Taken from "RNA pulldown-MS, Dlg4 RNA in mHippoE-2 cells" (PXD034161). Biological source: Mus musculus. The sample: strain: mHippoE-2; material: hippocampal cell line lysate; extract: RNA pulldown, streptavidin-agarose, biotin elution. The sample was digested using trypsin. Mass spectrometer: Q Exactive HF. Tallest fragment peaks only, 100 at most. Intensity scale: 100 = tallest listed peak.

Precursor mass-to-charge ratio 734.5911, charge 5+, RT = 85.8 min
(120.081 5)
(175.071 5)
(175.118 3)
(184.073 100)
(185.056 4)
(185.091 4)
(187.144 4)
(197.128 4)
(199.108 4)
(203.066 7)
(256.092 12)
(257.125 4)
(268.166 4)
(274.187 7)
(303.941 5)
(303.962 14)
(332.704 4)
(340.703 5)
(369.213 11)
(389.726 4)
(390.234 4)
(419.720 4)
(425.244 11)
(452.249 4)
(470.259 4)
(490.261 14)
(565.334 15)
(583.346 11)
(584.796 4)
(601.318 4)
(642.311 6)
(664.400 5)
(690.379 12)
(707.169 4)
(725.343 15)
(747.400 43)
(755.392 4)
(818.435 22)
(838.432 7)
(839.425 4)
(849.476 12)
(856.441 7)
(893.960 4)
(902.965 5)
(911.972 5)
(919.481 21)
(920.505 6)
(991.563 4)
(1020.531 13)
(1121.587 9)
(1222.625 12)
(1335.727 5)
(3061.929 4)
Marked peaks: y1 +R (175.118), y2 +V (274.187), y4 +SE (490.261), y6 +TV (690.379), y7 +G (747.400), y8 +A (818.435), y9 +T (919.481), y10 +T (1020.531), y11 +T (1121.587), y12 +T (1222.625), y18++ (911.972), b2 +DS (203.066), b7 (642.311), b9 +TI (856.441), y18-H2O++ (902.965), b2-H2O (185.056), b3-H2O (256.092), b8-H2O (725.343), b9-H2O (838.432), a2 (175.071), internal-PS (185.091), internal-PV (197.128), internal-PT (199.108), internal-NAA (257.125), internal-PVA (268.166), internal-PTAV (369.213), internal-PTAVT (470.259), internal-PVAPTV (565.334), internal-PTAVTI (583.346), internal-PSTTTL (601.318)
Proposed sequence: DSAPTAVTIPVAPTVVNAAAPSTTTLTTTTAGTVSEVR - fairly confident
Monoisotopic mass: 3667.9156 Da
Explained intensity: 57%
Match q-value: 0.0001
Source protein: Protein phosphatase 1 regulatory subunit 12A (Ppp1r12a, Q9DBR7)
Species: Mus musculus
Order not shown by the fragments: D1-S2, A3-V7, T8-I9, P10-A20, P21-L26, T33-V34, S35-E36